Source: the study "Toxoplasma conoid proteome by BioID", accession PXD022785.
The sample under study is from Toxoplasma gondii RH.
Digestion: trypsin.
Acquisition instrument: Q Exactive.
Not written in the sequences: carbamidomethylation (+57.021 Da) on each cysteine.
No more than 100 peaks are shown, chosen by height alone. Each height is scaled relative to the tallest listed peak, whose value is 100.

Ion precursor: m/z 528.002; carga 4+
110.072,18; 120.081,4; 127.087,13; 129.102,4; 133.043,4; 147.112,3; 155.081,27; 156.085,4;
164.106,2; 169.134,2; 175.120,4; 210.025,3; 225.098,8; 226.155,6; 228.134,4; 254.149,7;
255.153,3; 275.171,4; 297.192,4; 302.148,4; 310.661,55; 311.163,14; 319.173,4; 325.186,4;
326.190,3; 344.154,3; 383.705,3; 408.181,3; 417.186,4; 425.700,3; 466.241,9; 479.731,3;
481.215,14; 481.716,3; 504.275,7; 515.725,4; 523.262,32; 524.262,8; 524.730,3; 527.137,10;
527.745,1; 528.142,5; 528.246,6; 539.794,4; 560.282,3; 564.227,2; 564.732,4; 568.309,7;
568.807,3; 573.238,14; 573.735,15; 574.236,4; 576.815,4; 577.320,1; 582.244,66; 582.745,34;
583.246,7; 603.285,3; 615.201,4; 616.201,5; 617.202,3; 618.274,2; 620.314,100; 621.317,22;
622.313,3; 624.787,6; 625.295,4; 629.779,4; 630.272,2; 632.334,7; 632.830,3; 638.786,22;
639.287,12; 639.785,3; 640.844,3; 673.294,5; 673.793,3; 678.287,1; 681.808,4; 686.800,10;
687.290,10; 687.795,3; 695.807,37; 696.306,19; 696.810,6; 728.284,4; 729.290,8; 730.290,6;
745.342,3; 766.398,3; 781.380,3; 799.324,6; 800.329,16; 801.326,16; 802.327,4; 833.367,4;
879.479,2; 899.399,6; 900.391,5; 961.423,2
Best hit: HSAANHSQQSDLNVPGFSGR (confidence 99%)
Modifications: none; Chemical formula: C87H133N31O31; Calculated monoisotopic mass: 2107.9784 Da; Intensity explained: 73%; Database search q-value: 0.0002; Organism: Toxoplasma gondii; Neutral mass: 2107.979 Da
Peak identities: 620.314 -> y_6, 582.244 -> b_11^2, 310.661 -> y_6^2, 695.807 -> b_13^2, 582.745 -> b_11^2 isotope, 523.262 -> y_5, 155.081 -> internal PG, 638.786 -> b_12^2, 621.317 -> y_6 isotope, 696.306 -> b_13^2 isotope, 110.072 -> Imm-H, 573.735 -> b_11-NH3^2, 573.238 -> b_11-H2O^2, 311.163 -> y_6^2 isotope, 481.215 -> b_5, 127.087 -> internal PG-CO, 639.287 -> b_12^2 isotope, 686.800 -> b_13-H2O^2, 687.290 -> b_7-H2O, 466.241 -> y_4, 225.098 -> b_2, 524.262 -> y_5 isotope, 254.149 -> internal VPG, 583.246 -> b_11^2 2nd isotope, 696.810 -> b_13^2 2nd isotope, 302.148 -> y_3-NH3, 515.725 -> b_10-H2O^2, 120.081 -> Imm-F, 228.134 -> internal LN, 175.120 -> y_1, 629.779 -> b_12-H2O^2, 833.367 -> b_8, 417.186 -> b_8^2, 319.173 -> y_3, 156.085 -> internal PG isotope, 574.236 -> b_11-NH3^2 isotope, 344.154 -> b_7-H2O^2, 745.342 -> b_14^2, 524.730 -> b_10^2, 255.153 -> internal VPG isotope, 408.181 -> b_8-H2O^2, 603.285 -> y_6-NH3, 639.785 -> b_12^2 2nd isotope, 961.423 -> b_9, 618.274 -> b_6, 630.272 -> b_12-NH3^2